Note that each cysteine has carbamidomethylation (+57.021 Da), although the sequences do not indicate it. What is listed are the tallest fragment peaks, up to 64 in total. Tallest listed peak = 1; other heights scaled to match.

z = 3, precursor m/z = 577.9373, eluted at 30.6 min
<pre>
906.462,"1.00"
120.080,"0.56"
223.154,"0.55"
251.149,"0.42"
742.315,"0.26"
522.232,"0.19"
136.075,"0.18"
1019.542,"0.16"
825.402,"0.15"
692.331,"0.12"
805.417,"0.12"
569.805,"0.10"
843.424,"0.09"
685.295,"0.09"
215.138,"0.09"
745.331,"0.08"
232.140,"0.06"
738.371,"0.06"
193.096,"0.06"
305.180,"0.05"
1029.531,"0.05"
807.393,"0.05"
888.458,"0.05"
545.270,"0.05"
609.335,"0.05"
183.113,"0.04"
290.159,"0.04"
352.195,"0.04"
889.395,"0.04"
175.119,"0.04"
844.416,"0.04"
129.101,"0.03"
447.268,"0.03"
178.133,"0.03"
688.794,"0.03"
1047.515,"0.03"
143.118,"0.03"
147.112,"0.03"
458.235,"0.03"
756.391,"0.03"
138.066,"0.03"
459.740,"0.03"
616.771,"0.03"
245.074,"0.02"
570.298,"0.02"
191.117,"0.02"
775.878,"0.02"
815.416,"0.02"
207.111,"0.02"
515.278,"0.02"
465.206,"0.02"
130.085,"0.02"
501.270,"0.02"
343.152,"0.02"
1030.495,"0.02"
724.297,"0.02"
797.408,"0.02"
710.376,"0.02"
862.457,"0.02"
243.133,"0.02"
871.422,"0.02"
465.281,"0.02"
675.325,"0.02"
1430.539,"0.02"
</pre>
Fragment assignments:
  120.080 F immonium
  129.101 y1-H2O
  130.085 y1-NH3
  136.075 Y immonium
  147.112 y1
  215.138 a2
  243.133 b2
  305.180 y3
  343.152 y6++
  465.206 y4
  522.232 y5
  609.335 b5-H2O
  685.295 y6
  688.794 y12++
  724.297 y7-H2O
  738.371 b6-H2O
  742.315 y7
  745.331 y13++
  756.391 b6
  825.402 b7-H2O
  843.424 b7
  889.395 y8
  1030.495 b9-NH3
  1047.515 b9
ID: ELIRDESFGYGCGTK (secure)
Chemical formula: C74H114N20O26S
Theoretical neutral mass: 1730.7934 Da
Mass error: -1.9 ppm
Intensity explained: 38%
Source protein: DNA polymerase (pola-1, C7IVS4)
Protein positions: 416-430
Species: Caenorhabditis elegans
Measured neutral mass: 1730.790 Da
Residues the ladder does not order: E1-L2, R4-E6, G13-T14

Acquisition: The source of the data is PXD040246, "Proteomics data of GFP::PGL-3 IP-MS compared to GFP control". Organism: Caenorhabditis elegans. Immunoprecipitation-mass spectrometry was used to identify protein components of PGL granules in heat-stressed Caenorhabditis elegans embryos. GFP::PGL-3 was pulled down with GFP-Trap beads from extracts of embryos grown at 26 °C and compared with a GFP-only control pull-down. Sample details: material: embryos; treatment: heat stress (26 °C); extract: GFP-Trap immunoprecipitation. Cleaved with trypsin. Acquisition: HCD on Orbitrap Exploris 480.